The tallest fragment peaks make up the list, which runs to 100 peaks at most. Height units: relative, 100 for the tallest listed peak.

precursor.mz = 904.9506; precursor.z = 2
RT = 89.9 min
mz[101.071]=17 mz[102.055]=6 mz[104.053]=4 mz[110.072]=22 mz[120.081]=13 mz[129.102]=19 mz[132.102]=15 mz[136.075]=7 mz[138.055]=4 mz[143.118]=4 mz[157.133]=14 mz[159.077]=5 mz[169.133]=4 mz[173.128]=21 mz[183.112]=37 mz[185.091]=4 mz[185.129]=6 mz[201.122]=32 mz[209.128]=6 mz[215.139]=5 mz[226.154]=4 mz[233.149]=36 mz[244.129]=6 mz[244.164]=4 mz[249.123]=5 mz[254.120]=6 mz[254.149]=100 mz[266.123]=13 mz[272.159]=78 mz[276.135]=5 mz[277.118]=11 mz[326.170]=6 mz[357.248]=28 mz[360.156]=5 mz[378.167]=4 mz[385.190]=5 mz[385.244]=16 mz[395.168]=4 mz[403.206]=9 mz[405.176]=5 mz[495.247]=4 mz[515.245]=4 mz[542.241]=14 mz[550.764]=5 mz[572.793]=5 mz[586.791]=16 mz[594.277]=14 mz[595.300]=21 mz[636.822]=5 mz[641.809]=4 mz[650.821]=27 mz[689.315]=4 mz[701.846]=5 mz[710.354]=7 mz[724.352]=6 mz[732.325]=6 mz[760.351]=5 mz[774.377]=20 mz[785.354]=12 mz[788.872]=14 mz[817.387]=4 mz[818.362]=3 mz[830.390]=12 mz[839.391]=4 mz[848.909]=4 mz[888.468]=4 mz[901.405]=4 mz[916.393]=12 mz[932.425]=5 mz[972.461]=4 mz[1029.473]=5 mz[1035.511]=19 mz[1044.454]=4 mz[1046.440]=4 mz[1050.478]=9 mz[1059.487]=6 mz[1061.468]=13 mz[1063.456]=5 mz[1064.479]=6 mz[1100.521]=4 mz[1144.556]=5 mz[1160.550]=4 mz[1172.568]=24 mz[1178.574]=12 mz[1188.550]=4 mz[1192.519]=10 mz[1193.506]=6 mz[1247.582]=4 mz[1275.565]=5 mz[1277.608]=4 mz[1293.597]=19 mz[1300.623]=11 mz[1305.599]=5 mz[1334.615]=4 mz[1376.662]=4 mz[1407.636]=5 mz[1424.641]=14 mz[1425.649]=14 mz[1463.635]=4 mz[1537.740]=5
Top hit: ISALMDKFEHQFETL
P(correct): 0.99
Mods: none | Calculated monoisotopic mass: 1807.8815 Da | Neutral mass: 1807.887 Da
Fragment annotation:
132.102	y1
233.149	y2
774.377	y6
1050.478	y8
1178.574	y9
1293.597	y10
1424.641	y11
1537.740	y12
201.122	b2
272.159	b3
385.244	b4
1035.511	b9
1172.568	b10
586.791	b10 2+
1300.623	b11
650.821	b11 2+
724.352	b12 2+
788.872	b13 2+
839.391	b14 2+
215.139	y2-H2O
1160.550	y9-H2O
1407.636	y11-NH3
760.351	y12-H2O 2+
183.112	b2-H2O
254.149	b3-H2O
888.468	b8-H2O
641.809	b11-H2O 2+
830.390	b14-H2O 2+
173.128	a2
244.164	a3
357.248	a4
157.133	int. AL-CO
159.077	int. SA
185.129	int. AL
244.129	int. DK
249.123	int. FE-CO
266.123	int. HQ
276.135	int. QF
277.118	int. FE
360.156	int. LMD
395.168	int. EHQ
405.176	int. QFE
101.071	imm. Q
102.055	imm. E
104.053	imm. M
110.072	imm. H
120.081	imm. F
1425.649	y11 iso1

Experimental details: The sample is from Homo sapiens. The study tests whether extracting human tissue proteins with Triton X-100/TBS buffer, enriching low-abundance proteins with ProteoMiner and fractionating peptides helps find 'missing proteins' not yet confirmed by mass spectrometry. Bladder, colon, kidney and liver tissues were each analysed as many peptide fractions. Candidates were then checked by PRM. Experimental condition: material: liver tissue; method: LC-MS/MS, Q Exactive HF. Spectra were acquired by HCD fragmentation.